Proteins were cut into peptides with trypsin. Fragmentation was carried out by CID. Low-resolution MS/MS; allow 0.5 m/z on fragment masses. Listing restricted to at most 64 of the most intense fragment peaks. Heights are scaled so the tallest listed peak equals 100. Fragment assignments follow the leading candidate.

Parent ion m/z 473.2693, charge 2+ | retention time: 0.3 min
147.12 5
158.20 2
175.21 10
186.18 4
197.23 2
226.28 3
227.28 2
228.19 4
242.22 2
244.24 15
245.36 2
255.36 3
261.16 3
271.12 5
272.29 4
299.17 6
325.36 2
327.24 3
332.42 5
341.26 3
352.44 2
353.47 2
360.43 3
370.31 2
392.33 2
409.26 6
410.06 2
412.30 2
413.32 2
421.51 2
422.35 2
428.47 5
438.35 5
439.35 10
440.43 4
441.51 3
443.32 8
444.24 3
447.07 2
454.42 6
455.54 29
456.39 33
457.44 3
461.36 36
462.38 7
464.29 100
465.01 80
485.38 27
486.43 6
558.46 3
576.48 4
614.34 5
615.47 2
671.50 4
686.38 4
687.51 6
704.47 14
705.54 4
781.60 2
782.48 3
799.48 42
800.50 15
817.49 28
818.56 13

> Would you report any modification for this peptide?
No.

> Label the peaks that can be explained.
147.12: y1 +K
332.42: y3 +GK
461.36: y4 +E
704.47: y6 +QD
817.49: y7 +I
242.22: b2 +KI
370.31: b3 +Q
485.38: b4 +D
614.34: b5 +E
671.50: b6 +G
799.48: b7 +K
443.32: y4-H2O
686.38: y6-H2O
782.48: b7-NH3
464.29: p-H2O(2+)
462.38: y4 13C
486.43: b4 13C
615.47: b5 13C
705.54: y6 13C
818.56: y7 13C

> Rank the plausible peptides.
* KIQDEGKK [0.99]

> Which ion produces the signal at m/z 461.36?
The peak at m/z 461.36 is y4: the last 4 residues (EGKK), charge 1+.

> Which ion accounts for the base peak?
Ion p-H2O(2+) is the peak at m/z 464.29: the whole peptide after loss of water.